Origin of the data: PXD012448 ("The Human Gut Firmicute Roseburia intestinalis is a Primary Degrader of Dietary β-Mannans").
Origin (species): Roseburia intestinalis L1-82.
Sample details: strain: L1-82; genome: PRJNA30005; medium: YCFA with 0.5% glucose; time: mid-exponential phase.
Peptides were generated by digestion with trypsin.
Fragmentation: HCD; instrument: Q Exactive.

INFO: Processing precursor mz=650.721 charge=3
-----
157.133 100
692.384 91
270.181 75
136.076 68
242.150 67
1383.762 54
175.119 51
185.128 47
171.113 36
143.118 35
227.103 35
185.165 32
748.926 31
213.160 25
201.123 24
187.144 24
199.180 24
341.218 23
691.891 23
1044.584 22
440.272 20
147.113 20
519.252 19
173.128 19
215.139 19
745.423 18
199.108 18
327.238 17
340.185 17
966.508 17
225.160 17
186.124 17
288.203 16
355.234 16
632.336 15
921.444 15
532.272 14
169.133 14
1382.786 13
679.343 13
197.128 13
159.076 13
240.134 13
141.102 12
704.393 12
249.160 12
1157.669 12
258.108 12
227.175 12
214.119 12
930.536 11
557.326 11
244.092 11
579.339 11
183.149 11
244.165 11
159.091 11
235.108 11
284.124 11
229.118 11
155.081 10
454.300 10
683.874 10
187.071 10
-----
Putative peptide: AIGLVIPELNGKLIGSAQ[Deamidated]R [0.95]
PTMs: deamidation on Q18; Chemical formula: C87H152N24O26; Calculated monoisotopic mass: 1949.1310 Da; Bonds covered: 12 of 18; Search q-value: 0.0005; From protein: Glyceraldehyde-3-phosphate dehydrogenase (gap, C7GDN3); Observed mass: 1949.141 Da
Fragment matches: 157.133: a2, 175.119: y1, 185.128: b2, 242.150: b3, 270.181: internal-GLV, 327.238: a4, 340.185: internal-IPE, 355.234: b4, 454.300: b5, 519.252: y5, 579.339: y11++, 632.336: y6, 683.874: y13-NH3++, 692.384: y13++, 745.423: y7, 748.926: y14++, 930.536: y9, 1044.584: y10, 1157.669: y11, 1383.762: y13